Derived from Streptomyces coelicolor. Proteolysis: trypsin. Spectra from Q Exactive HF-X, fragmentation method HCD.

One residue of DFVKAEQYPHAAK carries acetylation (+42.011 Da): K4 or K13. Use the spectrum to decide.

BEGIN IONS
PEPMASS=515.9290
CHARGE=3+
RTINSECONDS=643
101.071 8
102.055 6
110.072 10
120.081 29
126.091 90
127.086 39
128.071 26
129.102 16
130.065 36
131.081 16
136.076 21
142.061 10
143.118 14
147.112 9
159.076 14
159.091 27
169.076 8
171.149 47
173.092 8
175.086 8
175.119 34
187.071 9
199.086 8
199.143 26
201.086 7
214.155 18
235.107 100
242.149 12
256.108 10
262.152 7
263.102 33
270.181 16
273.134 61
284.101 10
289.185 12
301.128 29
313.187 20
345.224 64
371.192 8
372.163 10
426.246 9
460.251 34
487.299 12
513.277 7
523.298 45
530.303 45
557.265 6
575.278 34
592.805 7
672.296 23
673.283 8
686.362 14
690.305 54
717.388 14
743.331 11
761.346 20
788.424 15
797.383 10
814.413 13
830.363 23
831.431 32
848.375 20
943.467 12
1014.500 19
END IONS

The site that agrees with y5 at 523.298, y6 at 686.362 and y9 at 1014.500 is K4 and not K13. Modified at K4: DFVK(ac)AEQYPHAAK.

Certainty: firm
Peak identities:
ion	m/z
a2	235.107
Imm-K(ac)-17	126.091
y5	523.298
b2	263.102
Imm-F	120.081
Imm-Y	136.076
y9	1014.500
y1-18	129.102
y6	686.362
Imm-K(ac)	143.118
y7	814.413
y3	289.185
y8	943.467
y7-17	797.383
Imm-H	110.072
y1	147.112
y4	426.246
Imm-Q	101.071
int. K(ac)AE	371.192
y10(2+)	592.805
y5(2+)	262.152
Imm-E	102.055